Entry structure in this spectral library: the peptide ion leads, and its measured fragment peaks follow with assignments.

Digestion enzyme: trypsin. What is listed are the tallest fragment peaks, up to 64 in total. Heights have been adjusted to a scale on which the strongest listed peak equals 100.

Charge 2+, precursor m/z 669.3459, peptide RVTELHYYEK
- 110.072	100 Imm-H
- 119.177	6
- 129.103	38 y1-18
- 130.087	13 y1-17
- 136.076	30 Imm-Y
- 147.113	27 y1
- 155.360	6
- 173.128	10
- 209.104	9
- 220.491	6
- 226.155	10
- 258.146	8 y2-18
- 276.155	23 y2
- 284.174	23
- 355.207	10
- 368.707	28 b6^2
- 439.219	12 y3
- 450.241	21 b7^2
- 596.292	13 b9^2
- 599.350	10 b5
- 602.278	9 y4
- 604.837	7
- 659.877	8
- 660.365	11
- 736.412	49 b6
- 869.484	9
- 899.469	13 b7
- 900.488	8
- 982.559	11
- 1053.585	12
- 1062.532	12 b8
- 1210.673	9
- 1215.218	6
ID confidence: 0.99

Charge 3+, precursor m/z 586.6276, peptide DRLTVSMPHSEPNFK
- 129.102	35 y1-18
- 130.086	15 y1-17
- 136.076	23
- 147.113	27 y1
- 150.059	5
- 169.134	9
- 173.129	9
- 187.145	8
- 197.129	10
- 199.180	17
- 200.104	4
- 201.124	10
- 212.103	5
- 215.139	60
- 227.176	8
- 235.120	12
- 242.150	7
- 243.134	100
- 251.106	5
- 261.156	5
- 262.140	10
- 280.160	10
- 294.181	5 y2
- 298.176	10
- 356.217	55
- 363.187	52
- 374.166	10
- 413.207	14
- 462.258	9
- 469.303	15
- 478.235	11 y8^2
- 485.199	9
- 485.257	5
- 502.227	4
- 505.279	25 y4
- 541.298	8
- 555.274	4
- 559.309	93
- 600.778	4
- 615.381	10
- 618.292	9 b11-18^2
- 627.300	8 b11^2
- 643.339	9
- 654.358	11 b6-18
- 660.356	69
- 668.310	5
- 672.370	21 b6
- 709.319	10
- 721.346	24 y6
- 722.359	4
- 728.475	19
- 770.407	13
- 771.386	24
- 775.420	18
- 776.411	9
- 788.414	23
- 803.408	39 b7
- 858.412	11 y7
- 859.447	23
- 872.382	8
- 955.472	13 y8
- 973.502	16
- 1060.536	5
- 1144.557	5
ID confidence: 0.99

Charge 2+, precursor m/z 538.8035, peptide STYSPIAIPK
- 84.045	4
- 84.082	5 Imm-K-17
- 86.097	8 Imm-L/I
- 91.055	3
- 98.061	16
- 101.071	1
- 115.087	1
- 116.071	32
- 119.049	1
- 120.081	6
- 126.055	1
- 129.102	8 y1-18
- 130.086	4 y1-17
- 136.076	100 Imm-Y
- 143.082	42
- 147.113	7 y1
- 157.097	1
- 161.092	31 a2
- 171.076	9 b2-18
- 178.086	3
- 183.149	8 internal PI-28
- 189.087	28 b2
- 211.144	8 internal PI
- 223.108	12 internal YS-28
- 226.155	10 y2-18
- 237.124	7 internal TY-28
- 244.166	54 y2
- 248.161	2
- 251.103	12 internal YS
- 265.119	1 internal TY
- 280.166	1 internal SPI-18
- 282.181	28 internal PIA
- 298.176	3 internal SPI
- 300.060	1
- 301.059	1
- 319.715	18 y6^2
- 334.140	18 b3-18
- 352.151	4 b3
- 357.248	6 y3
- 367.271	10
- 369.213	19 internal SPIA
- 395.266	16 internal PIAI
- 400.195	2
- 421.172	4 b4-18
- 428.287	8 y4
- 439.183	4 b4
- 454.304	5
- 464.289	1
- 482.297	14
- 485.284	1
- 513.280	2
- 514.270	2
- 530.300	2
- 532.276	11
- 541.369	2 y5
- 624.301	1
- 627.352	5
- 638.423	37 y6
- 645.360	8
- 684.336	3
- 724.374	1
- 725.346	2
- 725.456	23 y7
- 888.521	8 y8
ID confidence: 0.99

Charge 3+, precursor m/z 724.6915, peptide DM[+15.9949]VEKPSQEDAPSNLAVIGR
- 157.097	5 internal PS-28
- 164.035	3
- 171.076	5
- 175.119	5 y1
- 181.061	3
- 182.045	27
- 185.092	5 internal PS
- 199.071	7 b2-64
- 232.141	14 y2
- 240.134	5
- 246.043	9
- 263.070	44 b2
- 281.125	6 internal PSN-18
- 299.136	12 internal PSN
- 345.225	20 y3
- 362.138	16 b3
- 384.225	5
- 412.219	6 internal PSNL
- 442.191	4 internal PSQE
- 444.293	22 y4
- 455.262	5 y9-17^2
- 463.775	23 y9^2
- 483.253	5 internal PSNLA
- 491.181	14 b4
- 515.330	61 y5
- 539.212	3
- 556.244	3
- 557.219	13 internal PSQED
- 570.289	4
- 582.326	4 internal PSNLAV
- 588.246	7 b10^2
- 628.262	6 internal PSQEDA
- 628.414	17 y6
- 685.316	6
- 700.331	3
- 742.457	24 y7
- 756.349	12
- 798.393	3
- 812.467	3 y8-17
- 814.358	8
- 829.492	30 y8
- 839.468	3
- 840.465	5
- 867.394	3
- 872.384	4
- 885.391	6
- 908.539	3 y9-18
- 909.521	8 y9-17
- 913.423	13
- 926.543	100 y9
- 931.424	5 b8
- 955.505	3 y18^2
- 984.468	7
- 997.583	12 y10
- 1035.453	3
- 1060.455	4 b9
- 1112.620	9
- 1175.484	5 b10
- 1176.483	6 b10 13C
- 1182.523	5 b11-64
- 1228.517	4 b11-18
- 1241.637	4
- 1242.657	3
- 1246.528	15 b11
ID confidence: 0.99

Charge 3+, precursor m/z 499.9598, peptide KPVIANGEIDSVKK
- 110.072	45
- 117.849	5
- 122.446	7
- 128.269	5
- 129.103	100 y1-18
- 130.087	13 y1-17
- 136.076	11
- 144.049	5
- 147.113	31 y1
- 153.821	5
- 169.134	22 internal PV-28
- 185.128	5 internal IA
- 187.071	9 internal GE
- 197.129	28 internal PV
- 226.156	11 b2
- 275.208	29 y2
- 307.213	6 b3-18
- 310.214	9 internal PVI
- 325.223	9 b3
- 345.214	11 y6^2
- 438.308	27 b4
- 461.312	27 y4
- 509.345	36 b5
- 576.338	89 y5
- 606.364	8 b6-17
- 680.411	22 b7
- 685.387	12 y13^2
- 689.423	49 y6
- 792.422	8 b8-17
- 809.446	42 b8
- 990.511	8
ID confidence: 0.99